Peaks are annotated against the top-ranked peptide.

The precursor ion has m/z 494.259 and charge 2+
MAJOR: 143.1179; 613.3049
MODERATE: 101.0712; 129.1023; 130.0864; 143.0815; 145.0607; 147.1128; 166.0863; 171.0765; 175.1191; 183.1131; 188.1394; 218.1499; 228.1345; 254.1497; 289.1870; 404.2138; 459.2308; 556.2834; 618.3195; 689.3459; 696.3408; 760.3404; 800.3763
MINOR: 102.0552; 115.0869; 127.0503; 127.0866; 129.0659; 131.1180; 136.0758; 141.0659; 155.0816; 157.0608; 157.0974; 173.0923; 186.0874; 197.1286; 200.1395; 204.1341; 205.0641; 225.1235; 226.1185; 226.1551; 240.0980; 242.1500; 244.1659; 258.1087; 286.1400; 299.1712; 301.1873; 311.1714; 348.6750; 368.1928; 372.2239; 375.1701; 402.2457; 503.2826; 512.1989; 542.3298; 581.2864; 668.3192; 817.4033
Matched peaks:
- y1, 147.1128
- y2, 218.1499
- y3, 289.1870
- y4, 404.2138
- y5, 503.2826
- y7, 689.3459
- y8, 817.4033
- b2, 299.1712
- y1-H2O, 129.1023
- y1-NH3, 130.0864
- y2-H2O, 200.1395
- y8-NH3, 800.3763
- a1, 143.1179
- internal DAA, 258.1087
- internal GEV, 286.1400
- Q immonium, 101.0712
- E immonium, 102.0552
Candidates, best first: {"[Carbamidomethyl]-LQGEVDAAK": 0.75, "another sequence or form": 0.25}
Precursor neutral mass: 986.503 Da

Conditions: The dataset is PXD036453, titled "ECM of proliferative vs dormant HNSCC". Species in the dataset: Homo sapiens and Mus musculus. Tumors mechanically disrupted, decellularized by sequential buffer extraction (CNCS kit) to enrich insoluble ECM; reduced (DTT), alkylated, PNGaseF-deglycosylated, Lys-C/trypsin digested, desalted; label-free LC-MS/MS on Orbitrap. Sample conditions: strain: HEp3; material: tumor xenograft; health: head and neck squamous cell carcinoma; tumor state: dormant; extract: decellularized ECM-enriched insoluble fraction. Peptides were produced with trypsin as the protease. MS instrument: LTQ Orbitrap Velos.